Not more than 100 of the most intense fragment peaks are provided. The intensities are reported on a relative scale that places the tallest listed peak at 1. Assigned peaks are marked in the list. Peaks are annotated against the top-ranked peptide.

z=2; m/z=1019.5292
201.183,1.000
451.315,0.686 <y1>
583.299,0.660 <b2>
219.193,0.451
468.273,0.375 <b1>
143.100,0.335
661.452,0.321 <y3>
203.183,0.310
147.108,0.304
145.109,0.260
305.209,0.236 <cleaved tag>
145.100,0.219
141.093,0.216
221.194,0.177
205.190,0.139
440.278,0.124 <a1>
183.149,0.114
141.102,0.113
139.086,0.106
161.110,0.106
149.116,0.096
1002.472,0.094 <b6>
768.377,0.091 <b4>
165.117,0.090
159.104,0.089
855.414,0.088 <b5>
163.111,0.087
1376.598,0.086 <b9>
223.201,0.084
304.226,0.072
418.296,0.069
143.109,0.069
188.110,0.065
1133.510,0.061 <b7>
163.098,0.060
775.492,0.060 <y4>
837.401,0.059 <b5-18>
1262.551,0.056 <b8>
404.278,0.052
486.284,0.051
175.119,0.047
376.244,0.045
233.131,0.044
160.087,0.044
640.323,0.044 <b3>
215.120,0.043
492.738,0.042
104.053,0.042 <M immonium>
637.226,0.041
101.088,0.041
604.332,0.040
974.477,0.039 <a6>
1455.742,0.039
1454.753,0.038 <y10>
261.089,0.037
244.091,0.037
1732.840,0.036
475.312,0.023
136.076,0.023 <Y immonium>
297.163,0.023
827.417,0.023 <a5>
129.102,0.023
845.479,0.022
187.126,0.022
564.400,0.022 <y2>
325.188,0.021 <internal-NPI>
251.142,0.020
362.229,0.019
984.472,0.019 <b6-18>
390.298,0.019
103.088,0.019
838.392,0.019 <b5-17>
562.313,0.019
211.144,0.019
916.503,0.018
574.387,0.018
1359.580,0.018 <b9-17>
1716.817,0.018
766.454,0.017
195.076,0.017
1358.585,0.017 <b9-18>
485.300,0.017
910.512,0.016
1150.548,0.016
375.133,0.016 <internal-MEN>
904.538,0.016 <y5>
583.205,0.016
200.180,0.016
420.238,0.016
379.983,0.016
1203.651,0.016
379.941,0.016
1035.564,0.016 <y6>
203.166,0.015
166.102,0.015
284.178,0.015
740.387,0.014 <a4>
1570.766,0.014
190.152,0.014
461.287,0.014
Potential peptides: {"[+304.2054]-YN[+0.9840]GQSFMENPIK[+304.2054] selected as M+1": "90%"}
Elemental formula: C77[13C]14H141N21[15N]2O27S
Matched intensity: 37%
Backbone bonds with an ion: 11 of 11
Protein: RNA-binding protein (MAE_02510, B0JM56)
Neutral mass: 2037.044 Da (M+1 peak)
Residues whose order the peaks leave open: none

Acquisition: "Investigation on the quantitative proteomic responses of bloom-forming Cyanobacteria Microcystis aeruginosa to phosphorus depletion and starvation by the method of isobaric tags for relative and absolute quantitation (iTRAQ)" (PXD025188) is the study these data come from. The sample was taken from Microcystis aeruginosa. Digestion was done with trypsin. MS instrument: Q Exactive HF | fragmentation: HCD.